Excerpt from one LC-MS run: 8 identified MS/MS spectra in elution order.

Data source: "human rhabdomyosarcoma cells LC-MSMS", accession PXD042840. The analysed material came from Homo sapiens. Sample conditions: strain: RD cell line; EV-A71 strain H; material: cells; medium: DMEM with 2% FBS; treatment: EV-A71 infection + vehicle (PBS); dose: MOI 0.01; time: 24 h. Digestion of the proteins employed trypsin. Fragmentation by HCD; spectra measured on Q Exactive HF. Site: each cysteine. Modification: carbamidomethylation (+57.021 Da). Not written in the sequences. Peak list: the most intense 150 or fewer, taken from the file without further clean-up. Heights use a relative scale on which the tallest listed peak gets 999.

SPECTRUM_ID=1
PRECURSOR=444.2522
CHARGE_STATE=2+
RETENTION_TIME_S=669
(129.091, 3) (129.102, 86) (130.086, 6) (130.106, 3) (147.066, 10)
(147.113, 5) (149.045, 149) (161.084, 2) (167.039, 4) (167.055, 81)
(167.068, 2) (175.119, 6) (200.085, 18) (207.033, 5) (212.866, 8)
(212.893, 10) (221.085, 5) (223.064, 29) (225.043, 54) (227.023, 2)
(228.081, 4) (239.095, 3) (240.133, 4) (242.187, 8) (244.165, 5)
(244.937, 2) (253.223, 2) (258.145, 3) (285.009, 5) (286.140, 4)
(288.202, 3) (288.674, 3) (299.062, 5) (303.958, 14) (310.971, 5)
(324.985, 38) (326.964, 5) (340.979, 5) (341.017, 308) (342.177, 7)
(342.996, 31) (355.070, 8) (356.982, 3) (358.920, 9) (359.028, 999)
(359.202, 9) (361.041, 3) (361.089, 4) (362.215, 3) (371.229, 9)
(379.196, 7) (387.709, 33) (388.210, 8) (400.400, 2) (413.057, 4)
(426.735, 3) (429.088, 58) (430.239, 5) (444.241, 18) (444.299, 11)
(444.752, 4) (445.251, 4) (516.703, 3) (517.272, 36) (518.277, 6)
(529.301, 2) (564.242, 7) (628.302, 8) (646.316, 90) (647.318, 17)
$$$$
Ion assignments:
- 646.316: y6
- 517.272: y5
- 387.709: y7++
- 647.318: y6 13C
- 359.202: y3
- 371.229: b3
- 388.210: y7++ 13C
- 242.187: b2
- 628.302: y6-H2O
- 342.177: y3-NH3
- 379.196: y7-NH3++
- 175.119: y1
- 518.277: y5 13C
- 430.239: y4
- 529.301: b5
Suggested sequence: LKESAPSR, good
Calculated monoisotopic mass: 886.4872 Da

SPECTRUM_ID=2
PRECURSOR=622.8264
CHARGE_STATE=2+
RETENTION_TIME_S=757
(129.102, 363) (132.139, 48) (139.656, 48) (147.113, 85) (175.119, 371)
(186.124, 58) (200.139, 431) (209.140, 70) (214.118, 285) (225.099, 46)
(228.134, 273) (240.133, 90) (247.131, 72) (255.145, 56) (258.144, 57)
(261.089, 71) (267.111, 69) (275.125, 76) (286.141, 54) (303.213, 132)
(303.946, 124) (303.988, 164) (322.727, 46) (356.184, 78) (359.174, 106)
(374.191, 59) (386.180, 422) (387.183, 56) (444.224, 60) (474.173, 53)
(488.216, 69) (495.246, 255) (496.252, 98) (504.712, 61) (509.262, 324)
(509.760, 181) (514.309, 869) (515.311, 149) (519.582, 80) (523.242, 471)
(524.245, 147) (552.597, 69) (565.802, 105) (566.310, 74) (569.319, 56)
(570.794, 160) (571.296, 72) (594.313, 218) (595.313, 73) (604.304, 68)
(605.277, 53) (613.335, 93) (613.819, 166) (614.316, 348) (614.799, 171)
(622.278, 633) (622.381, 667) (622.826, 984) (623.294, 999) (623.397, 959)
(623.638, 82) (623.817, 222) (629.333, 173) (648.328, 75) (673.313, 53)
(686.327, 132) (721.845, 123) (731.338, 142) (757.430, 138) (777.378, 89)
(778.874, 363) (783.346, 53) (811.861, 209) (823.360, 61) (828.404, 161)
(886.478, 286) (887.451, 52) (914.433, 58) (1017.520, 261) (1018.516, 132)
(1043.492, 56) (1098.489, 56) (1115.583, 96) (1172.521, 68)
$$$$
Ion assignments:
- 622.826: parent++
- 514.309: y4
- 200.139: a2
- 175.119: y1
- 614.316: parent-NH3++
- 509.262: y8++
- 886.478: y7
- 228.134: b2
- 1017.520: y8
- 509.760: y8++ 13C
- 629.333: y5
- 613.819: parent-H2O++
- 515.311: y4 13C
- 731.338: b6
- 757.430: y6
- 1018.516: y8 13C
- 303.213: y2
- 359.174: b3
- 565.802: y9++
- 240.133: int. EK-H2O
- 261.089: int. ME
- 488.216: b4
- 258.144: int. EK
Suggested sequence: NLMEKDPNKR, firm
Calculated monoisotopic mass: 1243.6343 Da
Another precursor seems to contribute: GGVVNAAKEEHETDEKR, charge 3, m/z 623.64; its peaks: b3 214.118, y5 648.328, y6 777.378, y7 914.433, y9 1172.521

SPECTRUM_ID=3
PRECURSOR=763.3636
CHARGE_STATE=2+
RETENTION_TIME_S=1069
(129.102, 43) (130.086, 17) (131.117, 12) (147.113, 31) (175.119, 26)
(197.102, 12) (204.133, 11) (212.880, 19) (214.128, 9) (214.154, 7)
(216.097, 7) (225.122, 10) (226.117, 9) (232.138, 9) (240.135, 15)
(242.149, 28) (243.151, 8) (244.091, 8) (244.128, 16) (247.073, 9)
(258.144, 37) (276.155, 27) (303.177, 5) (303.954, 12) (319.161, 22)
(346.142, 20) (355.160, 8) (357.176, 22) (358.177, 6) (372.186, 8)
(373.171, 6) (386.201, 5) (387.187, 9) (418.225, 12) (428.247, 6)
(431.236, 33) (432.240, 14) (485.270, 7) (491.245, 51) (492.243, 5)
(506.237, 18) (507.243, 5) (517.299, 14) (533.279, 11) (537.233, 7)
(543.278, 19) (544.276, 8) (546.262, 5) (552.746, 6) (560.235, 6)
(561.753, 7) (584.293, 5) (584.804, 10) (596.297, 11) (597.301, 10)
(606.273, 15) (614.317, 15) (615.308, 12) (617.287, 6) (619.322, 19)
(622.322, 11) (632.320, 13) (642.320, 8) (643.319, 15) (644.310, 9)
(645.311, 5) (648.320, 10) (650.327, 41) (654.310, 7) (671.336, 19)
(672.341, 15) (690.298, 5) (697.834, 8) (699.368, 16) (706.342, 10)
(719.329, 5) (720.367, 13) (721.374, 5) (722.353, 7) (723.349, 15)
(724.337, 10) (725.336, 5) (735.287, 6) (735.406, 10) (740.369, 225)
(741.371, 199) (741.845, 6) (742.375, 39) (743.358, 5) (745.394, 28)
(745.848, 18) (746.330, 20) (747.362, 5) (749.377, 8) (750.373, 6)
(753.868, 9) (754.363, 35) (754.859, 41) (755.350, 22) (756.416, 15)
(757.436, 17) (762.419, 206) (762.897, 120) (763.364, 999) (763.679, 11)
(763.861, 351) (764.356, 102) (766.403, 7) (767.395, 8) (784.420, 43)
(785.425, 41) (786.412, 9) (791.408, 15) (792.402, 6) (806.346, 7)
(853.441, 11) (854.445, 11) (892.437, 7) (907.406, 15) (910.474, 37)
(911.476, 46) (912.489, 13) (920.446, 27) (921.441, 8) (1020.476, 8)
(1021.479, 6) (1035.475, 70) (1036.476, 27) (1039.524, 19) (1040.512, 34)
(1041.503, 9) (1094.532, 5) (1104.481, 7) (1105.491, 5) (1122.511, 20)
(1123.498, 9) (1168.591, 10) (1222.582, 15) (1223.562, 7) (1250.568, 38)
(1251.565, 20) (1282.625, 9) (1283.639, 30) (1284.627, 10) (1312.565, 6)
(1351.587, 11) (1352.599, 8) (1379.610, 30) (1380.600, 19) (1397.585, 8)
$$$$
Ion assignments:
- 763.364: parent++
- 763.861: parent++ 13C
- 764.356: parent++ 13C2
- 1035.475: b9
- 491.245: y4
- 129.102: y1-H2O
- 754.859: parent-NH3++
- 1250.568: b11
- 258.144: y2-H2O
- 754.363: parent-H2O++
- 147.113: y1
- 1379.610: b12
- 920.446: b8
- 276.155: y2
- 1036.476: b9 13C
- 1122.511: b10
- 1251.565: b11 13C
- 619.322: b5
- 506.237: b4
- 130.086: y1-NH3
- 791.408: b7
- 606.273: y5
- 907.406: y8
- 720.367: b6
- 197.102: b2-NH3
- 387.187: y3-NH3
- 214.128: b2
- 1020.476: y9
- 806.346: y7
- 561.753: b10++
- 1104.481: b10-H2O
- 1312.565: y11
- 1021.479: y9 13C
- 552.746: b10-H2O++
- 690.298: b12++
- 386.201: y3-H2O
- 721.374: b6 13C
- 507.243: int. YEIT
- 1105.491: b10-H2O 13C
Suggested sequence: GRYEITAEDSQEK, firm
Calculated monoisotopic mass: 1524.7056 Da

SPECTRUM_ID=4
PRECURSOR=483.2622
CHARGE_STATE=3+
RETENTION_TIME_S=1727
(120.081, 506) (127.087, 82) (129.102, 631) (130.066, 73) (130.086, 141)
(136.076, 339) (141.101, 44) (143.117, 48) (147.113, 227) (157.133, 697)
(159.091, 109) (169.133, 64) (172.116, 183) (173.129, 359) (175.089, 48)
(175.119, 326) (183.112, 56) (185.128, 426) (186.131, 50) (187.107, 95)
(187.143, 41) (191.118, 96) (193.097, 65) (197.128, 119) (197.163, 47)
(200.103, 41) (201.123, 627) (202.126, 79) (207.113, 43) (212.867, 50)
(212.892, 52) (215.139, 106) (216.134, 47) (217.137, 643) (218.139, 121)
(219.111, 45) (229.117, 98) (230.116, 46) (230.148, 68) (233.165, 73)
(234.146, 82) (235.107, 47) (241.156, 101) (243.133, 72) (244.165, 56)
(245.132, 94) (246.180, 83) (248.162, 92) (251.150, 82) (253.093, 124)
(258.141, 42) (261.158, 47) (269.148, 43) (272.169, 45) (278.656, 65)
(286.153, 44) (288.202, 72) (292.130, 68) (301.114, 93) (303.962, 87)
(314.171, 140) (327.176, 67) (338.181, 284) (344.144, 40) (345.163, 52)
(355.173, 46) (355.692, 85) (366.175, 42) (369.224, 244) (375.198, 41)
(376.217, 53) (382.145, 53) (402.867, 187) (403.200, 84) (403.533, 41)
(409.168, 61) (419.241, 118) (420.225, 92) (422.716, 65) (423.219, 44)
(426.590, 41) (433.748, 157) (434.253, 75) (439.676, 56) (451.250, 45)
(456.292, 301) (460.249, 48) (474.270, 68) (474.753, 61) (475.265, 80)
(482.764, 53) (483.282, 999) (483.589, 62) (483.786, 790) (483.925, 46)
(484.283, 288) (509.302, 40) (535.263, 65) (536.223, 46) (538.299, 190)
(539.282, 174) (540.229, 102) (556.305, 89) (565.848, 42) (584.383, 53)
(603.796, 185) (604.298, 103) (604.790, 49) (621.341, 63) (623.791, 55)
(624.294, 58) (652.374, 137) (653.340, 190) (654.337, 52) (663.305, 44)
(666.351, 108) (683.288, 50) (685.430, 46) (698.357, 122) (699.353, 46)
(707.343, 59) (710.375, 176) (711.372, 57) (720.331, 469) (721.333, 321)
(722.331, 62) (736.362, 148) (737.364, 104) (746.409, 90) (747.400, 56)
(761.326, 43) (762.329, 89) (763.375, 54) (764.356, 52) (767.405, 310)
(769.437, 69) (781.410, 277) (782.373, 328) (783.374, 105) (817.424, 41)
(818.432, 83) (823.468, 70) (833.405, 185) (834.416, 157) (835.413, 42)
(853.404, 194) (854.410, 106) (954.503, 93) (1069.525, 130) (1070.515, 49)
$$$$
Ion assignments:
- 175.119: y1
- 402.867: y10+++
- 603.796: y10++
- 710.375: y6
- 539.282: y4-NH3
- 1069.525: y9
- 419.241: y3
- 604.298: y10++ 13C
- 954.503: y8
- 556.305: y4
- 355.692: y6++
- 403.200: y10+++ 13C
- 288.202: y2
- 823.468: y7
- 327.176: y5++
- 278.656: y4++
- 535.263: y9++
- 403.533: y10+++ 13C2
Suggested sequence: KLHDMLGPHMLR, good
Calculated monoisotopic mass: 1446.7588 Da

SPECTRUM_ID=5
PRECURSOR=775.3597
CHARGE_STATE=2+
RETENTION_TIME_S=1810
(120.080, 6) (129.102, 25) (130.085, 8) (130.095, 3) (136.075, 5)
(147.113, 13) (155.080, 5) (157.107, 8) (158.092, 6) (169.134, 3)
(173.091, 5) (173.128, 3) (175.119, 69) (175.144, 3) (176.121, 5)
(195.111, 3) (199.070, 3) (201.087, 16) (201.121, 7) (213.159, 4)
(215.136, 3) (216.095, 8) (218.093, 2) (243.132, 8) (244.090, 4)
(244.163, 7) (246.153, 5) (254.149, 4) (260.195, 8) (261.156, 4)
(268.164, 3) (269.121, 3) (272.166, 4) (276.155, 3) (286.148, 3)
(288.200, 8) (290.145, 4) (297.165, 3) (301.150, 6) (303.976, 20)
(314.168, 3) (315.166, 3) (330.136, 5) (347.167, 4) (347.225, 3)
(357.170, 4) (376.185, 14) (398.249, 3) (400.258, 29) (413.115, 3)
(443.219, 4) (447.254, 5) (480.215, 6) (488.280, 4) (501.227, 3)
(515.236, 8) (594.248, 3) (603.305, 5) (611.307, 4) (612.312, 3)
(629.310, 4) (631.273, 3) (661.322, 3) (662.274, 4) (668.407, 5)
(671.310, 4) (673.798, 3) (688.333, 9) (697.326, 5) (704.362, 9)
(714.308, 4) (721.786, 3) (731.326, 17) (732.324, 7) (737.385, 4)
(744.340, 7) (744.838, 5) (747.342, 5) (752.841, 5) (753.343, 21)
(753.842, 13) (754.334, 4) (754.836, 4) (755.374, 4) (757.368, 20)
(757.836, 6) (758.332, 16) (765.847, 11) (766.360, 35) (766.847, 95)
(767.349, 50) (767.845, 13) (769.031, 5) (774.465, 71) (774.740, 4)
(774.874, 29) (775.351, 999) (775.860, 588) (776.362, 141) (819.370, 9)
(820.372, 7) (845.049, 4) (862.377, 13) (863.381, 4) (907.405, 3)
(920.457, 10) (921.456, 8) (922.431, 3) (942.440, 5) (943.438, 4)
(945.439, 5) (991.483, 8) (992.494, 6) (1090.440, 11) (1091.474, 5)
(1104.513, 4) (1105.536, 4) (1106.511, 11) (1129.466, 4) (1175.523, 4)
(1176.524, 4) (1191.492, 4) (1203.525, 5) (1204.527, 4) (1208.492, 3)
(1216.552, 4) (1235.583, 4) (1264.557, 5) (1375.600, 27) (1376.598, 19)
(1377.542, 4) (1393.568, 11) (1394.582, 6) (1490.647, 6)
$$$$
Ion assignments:
- 775.351: parent++
- 775.860: parent++ 13C
- 776.362: parent++ 13C2
- 766.847: parent-NH3++
- 175.119: y1
- 767.349: parent-NH3++ 13C
- 766.360: parent-H2O++
- 1375.600: b13
- 1376.598: b13 13C
- 731.326: b7
- 862.377: b8
- 767.845: parent-NH3++ 13C2
- 1090.440: b10
- 1106.511: y10
- 819.370: y7
- 688.333: y6
- 216.095: int. GTG
- 157.107: y1-H2O
- 732.324: b7 13C
- 820.372: y7 13C
- 158.092: y1-NH3
- 480.215: b9++
- 1264.557: y12
- 176.121: y1 13C
- 330.136: y3-NH3
- 1203.525: b11
- 863.381: b8 13C
- 1204.527: b11 13C
- 714.308: b7-NH3
- 671.310: y6-NH3
- 357.170: b7-H2O++
- 290.145: y2
- 347.167: y3
- 443.219: y4-NH3
- 269.121: b2-NH3
- 286.148: b2
Suggested sequence: REGTGTEMPMIGDR, firm
Calculated monoisotopic mass: 1548.7025 Da

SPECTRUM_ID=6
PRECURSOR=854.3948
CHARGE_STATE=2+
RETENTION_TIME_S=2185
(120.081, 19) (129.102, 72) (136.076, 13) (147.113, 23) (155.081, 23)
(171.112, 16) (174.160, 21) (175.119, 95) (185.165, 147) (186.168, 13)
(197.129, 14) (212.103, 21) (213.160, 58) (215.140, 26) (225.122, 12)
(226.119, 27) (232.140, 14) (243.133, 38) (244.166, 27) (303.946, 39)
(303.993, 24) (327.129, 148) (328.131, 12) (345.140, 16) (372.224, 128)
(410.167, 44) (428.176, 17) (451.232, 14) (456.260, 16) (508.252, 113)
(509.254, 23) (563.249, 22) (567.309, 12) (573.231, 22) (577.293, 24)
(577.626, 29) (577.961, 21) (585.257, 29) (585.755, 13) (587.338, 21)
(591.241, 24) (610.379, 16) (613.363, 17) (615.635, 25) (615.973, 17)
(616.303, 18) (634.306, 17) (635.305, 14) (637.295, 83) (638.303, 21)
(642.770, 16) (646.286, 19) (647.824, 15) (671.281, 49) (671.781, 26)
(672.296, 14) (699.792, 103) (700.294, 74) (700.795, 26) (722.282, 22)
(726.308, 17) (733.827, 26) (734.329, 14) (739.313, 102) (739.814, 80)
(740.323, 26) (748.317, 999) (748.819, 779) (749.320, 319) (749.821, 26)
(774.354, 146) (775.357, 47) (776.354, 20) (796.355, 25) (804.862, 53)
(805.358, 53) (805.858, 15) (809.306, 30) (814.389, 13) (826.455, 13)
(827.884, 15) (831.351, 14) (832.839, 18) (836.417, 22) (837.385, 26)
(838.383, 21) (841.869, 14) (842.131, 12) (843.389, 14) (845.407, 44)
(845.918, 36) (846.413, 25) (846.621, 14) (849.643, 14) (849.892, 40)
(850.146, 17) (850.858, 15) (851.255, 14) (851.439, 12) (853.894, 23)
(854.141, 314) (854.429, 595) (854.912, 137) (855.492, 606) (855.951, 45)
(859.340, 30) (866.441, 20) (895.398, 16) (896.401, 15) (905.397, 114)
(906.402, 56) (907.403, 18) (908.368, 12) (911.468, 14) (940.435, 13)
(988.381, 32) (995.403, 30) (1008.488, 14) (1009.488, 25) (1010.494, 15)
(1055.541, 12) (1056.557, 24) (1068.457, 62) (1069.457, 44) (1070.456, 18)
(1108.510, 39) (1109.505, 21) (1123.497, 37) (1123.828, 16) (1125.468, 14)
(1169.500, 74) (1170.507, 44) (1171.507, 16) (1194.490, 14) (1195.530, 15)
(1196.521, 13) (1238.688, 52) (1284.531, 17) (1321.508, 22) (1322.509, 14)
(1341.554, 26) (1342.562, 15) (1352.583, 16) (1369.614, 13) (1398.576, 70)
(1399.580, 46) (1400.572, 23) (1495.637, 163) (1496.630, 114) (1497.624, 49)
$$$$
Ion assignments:
- 748.317: y13++
- 748.819: y13++ 13C
- 749.320: y13++ 13C2
- 1495.637: y13
- 327.129: int. PGGD
- 185.165: a2
- 774.354: y6
- 1496.630: y13 13C
- 905.397: y7
- 508.252: y4
- 699.792: y12++
- 739.313: y13-H2O++
- 175.119: y1
- 637.295: y5
- 739.814: y13-H2O++ 13C
- 700.294: y12++ 13C
- 1169.500: y9
- 1398.576: y12
- 1068.457: y8
- 213.160: b2
- 906.402: y7 13C
- 804.862: y14++
- 805.358: y14++ 13C
- 1497.624: y13 13C2
- 671.281: y11++
- 775.357: y6 13C
- 1399.580: y12 13C
- 1170.507: y9 13C
- 1069.457: y8 13C
- 585.257: y9++
- 749.821: y13++ 13C3
- 671.781: y11++ 13C
- 700.795: y12++ 13C2
- 1341.554: y11
- 591.241: int. PGGDTY
- 155.081: int. PG
- 509.254: y4 13C
- 1400.572: y12 13C2
- 638.303: y5 13C
- 212.103: int. PGG
- 776.354: y6 13C2
- 120.081: imm(F)
- 1070.456: y8 13C2
- 907.403: y7 13C2
- 1284.531: y10
- 428.176: int. PGGDT
- 1171.507: y9 13C2
- 642.770: y10++
- 805.858: y14++ 13C2
- 1342.562: y11 13C
- 451.232: y3
- 585.755: y9++ 13C
- 186.168: a2 13C
- 136.076: imm(Y)
- 328.131: int. PGGD 13C
Suggested sequence: VLPGGDTYMHEGFER, firm
Calculated monoisotopic mass: 1706.7723 Da

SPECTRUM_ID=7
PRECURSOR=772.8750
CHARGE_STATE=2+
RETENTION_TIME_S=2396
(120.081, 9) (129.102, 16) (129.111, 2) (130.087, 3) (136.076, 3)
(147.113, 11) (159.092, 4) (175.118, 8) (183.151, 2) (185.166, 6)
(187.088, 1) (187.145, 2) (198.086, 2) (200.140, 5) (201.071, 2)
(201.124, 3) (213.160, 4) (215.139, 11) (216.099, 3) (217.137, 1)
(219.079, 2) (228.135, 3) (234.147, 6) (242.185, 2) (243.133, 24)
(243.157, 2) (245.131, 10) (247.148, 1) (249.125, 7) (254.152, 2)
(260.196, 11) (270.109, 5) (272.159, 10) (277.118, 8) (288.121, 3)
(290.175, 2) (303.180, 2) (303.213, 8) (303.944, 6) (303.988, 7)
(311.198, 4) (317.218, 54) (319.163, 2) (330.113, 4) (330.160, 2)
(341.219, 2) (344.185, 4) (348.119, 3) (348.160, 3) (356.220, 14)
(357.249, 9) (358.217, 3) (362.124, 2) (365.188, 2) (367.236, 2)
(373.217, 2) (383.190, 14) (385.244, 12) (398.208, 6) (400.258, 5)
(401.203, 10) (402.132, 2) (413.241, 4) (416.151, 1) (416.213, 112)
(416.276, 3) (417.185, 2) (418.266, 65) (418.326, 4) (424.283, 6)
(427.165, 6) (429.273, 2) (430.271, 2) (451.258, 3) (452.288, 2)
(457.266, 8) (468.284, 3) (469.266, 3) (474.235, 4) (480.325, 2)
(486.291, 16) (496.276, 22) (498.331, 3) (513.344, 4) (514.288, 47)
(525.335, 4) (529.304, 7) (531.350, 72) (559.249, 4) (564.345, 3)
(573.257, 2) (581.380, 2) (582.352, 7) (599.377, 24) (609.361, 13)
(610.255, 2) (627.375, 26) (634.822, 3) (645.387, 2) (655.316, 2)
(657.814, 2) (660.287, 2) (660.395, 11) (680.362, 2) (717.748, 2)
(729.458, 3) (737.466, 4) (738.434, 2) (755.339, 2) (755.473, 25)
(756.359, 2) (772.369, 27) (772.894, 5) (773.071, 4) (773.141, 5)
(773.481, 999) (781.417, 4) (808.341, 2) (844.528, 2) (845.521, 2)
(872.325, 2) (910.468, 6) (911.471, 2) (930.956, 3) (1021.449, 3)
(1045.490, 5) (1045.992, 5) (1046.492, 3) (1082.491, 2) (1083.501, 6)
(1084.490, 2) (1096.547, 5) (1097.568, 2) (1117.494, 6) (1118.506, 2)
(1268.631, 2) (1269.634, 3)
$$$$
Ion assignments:
- 120.081: imm(F)
- 303.213: y2
- 175.118: y1
- 277.118: b2
- 249.125: a2
- 910.468: y7
- 1096.547: y8
- 781.417: y6
- 159.092: imm(W)
- 136.076: imm(Y)
- 634.822: y10++
- 1269.634: y10 13C
- 348.160: b3
- 1268.631: y10
- 911.471: y7 13C
- 680.362: y5
Suggested sequence: FEATWETVYDKR, good
Calculated monoisotopic mass: 1543.7307 Da

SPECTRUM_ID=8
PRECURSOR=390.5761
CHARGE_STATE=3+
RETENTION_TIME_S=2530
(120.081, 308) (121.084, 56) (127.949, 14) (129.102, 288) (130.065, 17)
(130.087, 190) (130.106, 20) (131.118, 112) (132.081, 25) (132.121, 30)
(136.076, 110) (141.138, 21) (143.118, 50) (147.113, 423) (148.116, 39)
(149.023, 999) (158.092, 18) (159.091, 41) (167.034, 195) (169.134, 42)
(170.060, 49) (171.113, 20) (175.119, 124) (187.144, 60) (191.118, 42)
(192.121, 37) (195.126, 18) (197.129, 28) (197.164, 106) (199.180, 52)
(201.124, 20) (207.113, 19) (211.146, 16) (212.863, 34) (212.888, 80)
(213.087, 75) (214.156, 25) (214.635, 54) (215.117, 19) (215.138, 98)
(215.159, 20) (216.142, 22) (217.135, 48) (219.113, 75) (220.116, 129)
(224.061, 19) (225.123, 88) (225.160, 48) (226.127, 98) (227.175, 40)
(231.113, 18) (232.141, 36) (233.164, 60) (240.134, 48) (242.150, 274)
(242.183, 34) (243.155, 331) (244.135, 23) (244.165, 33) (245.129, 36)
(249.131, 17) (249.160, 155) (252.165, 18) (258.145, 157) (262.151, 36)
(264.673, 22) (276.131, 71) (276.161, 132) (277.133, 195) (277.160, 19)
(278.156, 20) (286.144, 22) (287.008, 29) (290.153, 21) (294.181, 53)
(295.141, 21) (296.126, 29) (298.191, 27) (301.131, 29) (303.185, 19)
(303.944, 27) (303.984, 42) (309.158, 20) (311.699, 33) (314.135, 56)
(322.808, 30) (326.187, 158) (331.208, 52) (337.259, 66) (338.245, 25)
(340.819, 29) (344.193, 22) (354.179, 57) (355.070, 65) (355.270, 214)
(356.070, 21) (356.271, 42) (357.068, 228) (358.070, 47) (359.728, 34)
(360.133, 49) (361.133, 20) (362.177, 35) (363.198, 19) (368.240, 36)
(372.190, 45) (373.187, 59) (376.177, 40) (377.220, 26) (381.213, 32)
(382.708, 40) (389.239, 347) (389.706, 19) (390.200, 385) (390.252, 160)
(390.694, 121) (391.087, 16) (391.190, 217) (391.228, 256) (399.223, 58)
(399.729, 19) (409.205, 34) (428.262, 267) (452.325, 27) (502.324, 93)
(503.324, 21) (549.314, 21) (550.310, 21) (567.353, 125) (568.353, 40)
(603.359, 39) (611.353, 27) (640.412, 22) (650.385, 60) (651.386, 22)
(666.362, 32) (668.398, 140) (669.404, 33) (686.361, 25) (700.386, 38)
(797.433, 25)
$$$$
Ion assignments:
- 147.113: y1
- 243.155: y4-NH3++
- 129.102: y1-H2O
- 355.270: b3
- 130.087: y1-NH3
- 326.187: b6-NH3++
- 258.145: y2-H2O
- 668.398: b6
- 567.353: b5
- 502.324: y4
- 337.259: b3-H2O
- 650.385: b6-H2O
- 399.223: y7-H2O++
- 314.135: int. PDT
- 225.160: b2-NH3
- 169.134: b3-H2O++
- 356.271: b3 13C
- 568.353: b5 13C
- 148.116: y1 13C
- 700.386: y6-H2O
- 669.404: b6 13C
- 296.126: int. PDT-H2O
- 452.325: b4
- 338.245: b3-NH3
- 797.433: y7-H2O
- 651.386: b6-H2O 13C
- 503.324: y4 13C
- 130.106: y1-H2O 13C
- 195.126: y3++
Suggested sequence: KLLPDTILEK, firm
Calculated monoisotopic mass: 1168.7067 Da